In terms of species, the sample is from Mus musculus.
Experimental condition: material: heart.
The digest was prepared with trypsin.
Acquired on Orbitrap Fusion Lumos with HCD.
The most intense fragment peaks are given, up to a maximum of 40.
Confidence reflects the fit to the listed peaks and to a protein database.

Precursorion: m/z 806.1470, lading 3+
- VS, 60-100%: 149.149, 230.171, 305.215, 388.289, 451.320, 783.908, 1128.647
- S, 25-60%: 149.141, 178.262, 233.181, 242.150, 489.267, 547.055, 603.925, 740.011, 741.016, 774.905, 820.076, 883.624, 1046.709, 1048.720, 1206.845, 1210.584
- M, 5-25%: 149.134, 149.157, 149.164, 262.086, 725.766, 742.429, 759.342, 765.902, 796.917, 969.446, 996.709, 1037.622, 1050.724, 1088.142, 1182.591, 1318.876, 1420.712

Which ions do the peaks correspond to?
451.320 [y1 +K(tmtpro)], 883.624 [y2 +K(tmtpro)], 996.709 [y3 +L], 1206.845 [y5 +PL], 603.925 [y5 2+], 820.076 [y6 2+ +K(tmtpro)], 1037.622 [y9 2+ +C(cam)C(cam)D], 1088.142 [y10 2+ +T], 725.766 [y10 3+], 242.150 [b2 +LQ], 1210.584 [b7], 1182.591 [a7], 305.215 [cleaved tag]

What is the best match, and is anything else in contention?
1. LQTC(cam)C(cam)DK(tmtpro)PLLK(tmtpro)K(tmtpro), 0.99